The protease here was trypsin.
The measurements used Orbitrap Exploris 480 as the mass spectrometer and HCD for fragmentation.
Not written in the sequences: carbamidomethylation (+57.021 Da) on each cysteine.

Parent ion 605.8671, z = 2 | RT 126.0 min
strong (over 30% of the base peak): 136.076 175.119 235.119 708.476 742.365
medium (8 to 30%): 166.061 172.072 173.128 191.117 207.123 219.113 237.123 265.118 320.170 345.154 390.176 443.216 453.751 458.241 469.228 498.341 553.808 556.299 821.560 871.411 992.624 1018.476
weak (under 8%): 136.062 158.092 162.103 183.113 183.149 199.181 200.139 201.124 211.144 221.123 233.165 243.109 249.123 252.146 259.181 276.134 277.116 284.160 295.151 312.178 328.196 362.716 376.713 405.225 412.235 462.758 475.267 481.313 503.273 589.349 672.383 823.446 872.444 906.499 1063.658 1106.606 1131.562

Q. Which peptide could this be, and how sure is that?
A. FAGNLPLPLLR
Posterior probability: 0.99

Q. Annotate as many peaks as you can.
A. 175.12 = y1; 498.34 = y4; 708.48 = y6; 821.56 = y7; 992.62 = y9; 1063.66 = y10; 219.11 = b2; 276.13 = b3; 390.18 = b4; 158.09 = y1-17; 481.31 = y4-17; 906.50 = b9-17; 191.12 = a2; 243.11 = internal-AGN

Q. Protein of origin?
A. N-Formylglutamate amidohydrolase (hutG, Q1LPQ9), residues 42 to 52.

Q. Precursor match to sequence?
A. The error is -3.1 ppm, given a calculated m/z of 605.8690.

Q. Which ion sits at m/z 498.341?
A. Identity of m/z 498.341: y4 - the last 4 residues (PLLR), charge 1+.

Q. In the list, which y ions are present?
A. y1, y4, y6, y7, y9 and y10.